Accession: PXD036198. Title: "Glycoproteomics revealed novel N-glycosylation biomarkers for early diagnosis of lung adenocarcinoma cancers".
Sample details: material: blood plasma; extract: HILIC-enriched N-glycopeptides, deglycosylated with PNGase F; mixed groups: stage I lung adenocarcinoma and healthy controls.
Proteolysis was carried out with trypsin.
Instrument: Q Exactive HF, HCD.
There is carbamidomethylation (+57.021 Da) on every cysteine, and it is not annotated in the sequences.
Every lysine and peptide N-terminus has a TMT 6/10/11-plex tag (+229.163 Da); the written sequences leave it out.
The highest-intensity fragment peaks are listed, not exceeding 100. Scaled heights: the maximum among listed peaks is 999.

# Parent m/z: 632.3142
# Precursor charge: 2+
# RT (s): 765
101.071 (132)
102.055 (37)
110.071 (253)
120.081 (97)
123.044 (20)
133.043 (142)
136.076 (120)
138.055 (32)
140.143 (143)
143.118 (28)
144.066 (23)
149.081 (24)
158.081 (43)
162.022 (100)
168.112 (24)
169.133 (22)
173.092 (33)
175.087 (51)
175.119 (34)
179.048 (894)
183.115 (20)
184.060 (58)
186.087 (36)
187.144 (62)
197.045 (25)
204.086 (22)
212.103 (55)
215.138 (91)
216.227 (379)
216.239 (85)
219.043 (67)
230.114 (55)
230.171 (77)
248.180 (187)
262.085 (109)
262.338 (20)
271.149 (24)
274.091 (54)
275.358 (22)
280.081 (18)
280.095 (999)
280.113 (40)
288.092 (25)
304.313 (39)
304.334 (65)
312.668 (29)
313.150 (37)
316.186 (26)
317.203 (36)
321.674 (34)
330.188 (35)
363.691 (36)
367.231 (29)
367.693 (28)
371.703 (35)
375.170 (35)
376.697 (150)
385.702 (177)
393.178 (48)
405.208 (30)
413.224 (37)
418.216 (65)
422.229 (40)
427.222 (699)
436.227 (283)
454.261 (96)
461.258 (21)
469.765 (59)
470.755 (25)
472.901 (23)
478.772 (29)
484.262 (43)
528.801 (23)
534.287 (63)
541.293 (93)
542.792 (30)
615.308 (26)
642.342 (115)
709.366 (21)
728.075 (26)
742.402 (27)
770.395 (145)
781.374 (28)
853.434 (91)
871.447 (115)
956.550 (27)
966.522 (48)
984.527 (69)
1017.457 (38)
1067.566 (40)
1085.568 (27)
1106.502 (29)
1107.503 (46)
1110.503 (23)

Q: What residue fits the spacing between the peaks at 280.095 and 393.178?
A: The gap equals 113.083 and corresponds to leucine or isoleucine (L/I), which has a residue mass of 113.084.

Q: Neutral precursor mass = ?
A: 1262.614 Da, which is the difference m/z − 1.00728 multiplied by 2.

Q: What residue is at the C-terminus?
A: C (cysteine).

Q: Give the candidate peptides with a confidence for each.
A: SHSTQTLTC (99%)

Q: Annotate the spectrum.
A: {"y_1": 179.05, "y_2": 280.10, "y_3": 393.18, "b_1": 317.20, "b_2": 454.26, "b_3": 541.29, "b_4": 642.34, "b_4^2": 321.67, "b_5": 770.40, "b_5^2": 385.70, "b_6": 871.45, "b_6^2": 436.23, "b_7": 984.53, "b_8": 1085.57, "y_2-H2O": 262.09, "y_3-H2O": 375.17, "b_4-H2O^2": 312.67, "b_5-H2O^2": 376.70, "b_6-H2O": 853.43, "b_6-H2O^2": 427.22, "b_7-H2O": 966.52, "b_7-NH3^2": 484.26, "b_8-H2O": 1067.57, "b_8-H2O^2": 534.29, "a_5": 742.40, "internal TL-CO": 187.14, "internal TQ-H2O": 212.10, "internal TL": 215.14, "internal TQ": 230.11, "internal TLT": 316.19, "immonium Q": 101.07, "immonium H": 110.07, "immonium C(cam)": 133.04, "cleaved tag": 230.17}

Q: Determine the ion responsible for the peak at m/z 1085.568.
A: m/z 1085.568 is due to b_8, that is, the first 8 residues (SHSTQTLT), charge 1+.